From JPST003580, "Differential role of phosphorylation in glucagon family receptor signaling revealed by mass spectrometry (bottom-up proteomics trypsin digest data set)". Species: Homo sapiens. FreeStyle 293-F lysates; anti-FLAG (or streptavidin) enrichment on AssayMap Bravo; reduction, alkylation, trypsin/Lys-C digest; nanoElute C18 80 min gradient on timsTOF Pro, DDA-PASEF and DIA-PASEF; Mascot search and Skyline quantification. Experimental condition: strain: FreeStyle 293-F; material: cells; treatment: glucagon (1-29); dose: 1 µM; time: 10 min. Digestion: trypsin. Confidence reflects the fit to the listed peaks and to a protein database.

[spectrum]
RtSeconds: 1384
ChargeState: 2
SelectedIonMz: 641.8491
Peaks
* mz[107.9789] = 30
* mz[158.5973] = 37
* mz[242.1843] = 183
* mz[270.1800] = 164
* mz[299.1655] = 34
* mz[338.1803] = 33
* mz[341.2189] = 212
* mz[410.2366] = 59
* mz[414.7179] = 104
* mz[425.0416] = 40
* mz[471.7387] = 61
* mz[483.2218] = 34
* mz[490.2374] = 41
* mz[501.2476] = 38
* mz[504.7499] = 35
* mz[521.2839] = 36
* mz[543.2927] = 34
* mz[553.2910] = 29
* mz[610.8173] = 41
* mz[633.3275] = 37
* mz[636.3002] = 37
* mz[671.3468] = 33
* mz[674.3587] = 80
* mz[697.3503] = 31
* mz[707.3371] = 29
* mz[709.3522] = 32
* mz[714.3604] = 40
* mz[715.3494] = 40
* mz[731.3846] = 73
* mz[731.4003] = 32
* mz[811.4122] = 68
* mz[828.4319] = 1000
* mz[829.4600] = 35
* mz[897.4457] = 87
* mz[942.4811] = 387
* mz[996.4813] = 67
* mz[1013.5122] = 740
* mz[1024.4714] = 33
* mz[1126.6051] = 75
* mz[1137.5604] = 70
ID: [+57.0215]-VLANPGNSQVAR (0.80)
Fragment annotation: 828.4319 = y8, 1013.5122 = y10, 942.4811 = y9, 341.2189 = b3, 242.1843 = a2, 270.1800 = b2, 414.7179 = y8^2, 674.3587 = y6, 1126.6051 = y11, 731.3846 = y7, 811.4122 = y8-NH3, 996.4813 = y10-NH3, 471.7387 = y9^2, 714.3604 = y7-NH3, 633.3275 = p-NH3^2, 543.2927 = y5-NH3